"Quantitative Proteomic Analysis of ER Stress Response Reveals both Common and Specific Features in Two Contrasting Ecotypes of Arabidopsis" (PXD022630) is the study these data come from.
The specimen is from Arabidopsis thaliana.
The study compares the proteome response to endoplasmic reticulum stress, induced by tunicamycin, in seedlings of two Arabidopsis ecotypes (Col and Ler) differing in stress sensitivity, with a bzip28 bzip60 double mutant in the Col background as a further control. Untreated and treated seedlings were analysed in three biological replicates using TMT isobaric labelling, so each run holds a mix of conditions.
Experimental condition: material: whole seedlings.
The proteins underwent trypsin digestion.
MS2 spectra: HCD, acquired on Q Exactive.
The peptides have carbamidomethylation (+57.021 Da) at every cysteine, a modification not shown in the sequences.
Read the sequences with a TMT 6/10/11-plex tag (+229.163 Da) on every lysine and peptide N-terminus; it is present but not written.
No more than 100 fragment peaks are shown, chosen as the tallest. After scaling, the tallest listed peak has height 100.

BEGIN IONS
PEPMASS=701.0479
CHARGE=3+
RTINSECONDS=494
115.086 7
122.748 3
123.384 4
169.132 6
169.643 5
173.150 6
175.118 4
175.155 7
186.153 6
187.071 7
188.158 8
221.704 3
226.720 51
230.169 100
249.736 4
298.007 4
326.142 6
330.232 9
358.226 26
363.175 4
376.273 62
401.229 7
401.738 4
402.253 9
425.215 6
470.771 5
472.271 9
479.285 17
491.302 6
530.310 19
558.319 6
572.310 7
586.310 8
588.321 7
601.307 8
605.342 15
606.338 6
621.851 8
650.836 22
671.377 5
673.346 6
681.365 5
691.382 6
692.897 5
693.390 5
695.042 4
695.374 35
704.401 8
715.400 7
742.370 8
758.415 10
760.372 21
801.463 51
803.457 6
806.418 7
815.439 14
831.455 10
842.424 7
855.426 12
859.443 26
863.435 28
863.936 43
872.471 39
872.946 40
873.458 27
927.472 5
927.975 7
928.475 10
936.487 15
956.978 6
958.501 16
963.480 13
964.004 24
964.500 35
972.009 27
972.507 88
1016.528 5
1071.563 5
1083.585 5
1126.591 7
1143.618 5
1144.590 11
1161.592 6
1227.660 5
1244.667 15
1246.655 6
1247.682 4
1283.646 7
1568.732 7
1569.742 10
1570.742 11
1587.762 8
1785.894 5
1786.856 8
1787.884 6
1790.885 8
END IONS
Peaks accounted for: 187.071 -> internal GE | 230.169 -> cleaved tag | 330.232 -> a1 | 358.226 -> b1 | 376.273 -> y1 | 401.229 -> y5^2 | 401.738 -> y5^2 M+1 | 470.771 -> y6-17^2 | 472.271 -> b2 | 479.285 -> y6^2 | 491.302 -> y2 | 558.319 -> a3 | 572.310 -> y8^2 | 586.310 -> b3 | 588.321 -> y3-17 | 605.342 -> y3 | 606.338 -> y3 M+1 | 621.851 -> y9^2 | 650.836 -> b10^2 | 671.377 -> y10^2 | 673.346 -> b4 | 695.042 -> prec-18^3 | 695.374 -> prec-17^3 | 704.401 -> y4 | 742.370 -> b5-18 | 758.415 -> y12^2 | 760.372 -> b5 | 801.463 -> y5 | 806.418 -> y13-18^2 | 815.439 -> y13^2 | 831.455 -> a6 | 842.424 -> b6-17 | 859.443 -> b6 | 863.435 -> b14^2 | 863.936 -> y14-17^2 | 872.471 -> y14^2 | 958.501 -> b7 | 1143.618 -> y8 | 1144.590 -> b9 | 1283.646 -> b10-17
Putative IDs: {"QNNSSVVGERPVNDK": 0.99}
Mods: only the fixed ones
Molecular formula: C82[13C]8H151N25[15N]2O30
Precursor error: -5.3 ppm
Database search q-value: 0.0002
Precursor neutral mass: 2100.122 Da
Order not shown by the fragments: G8-E9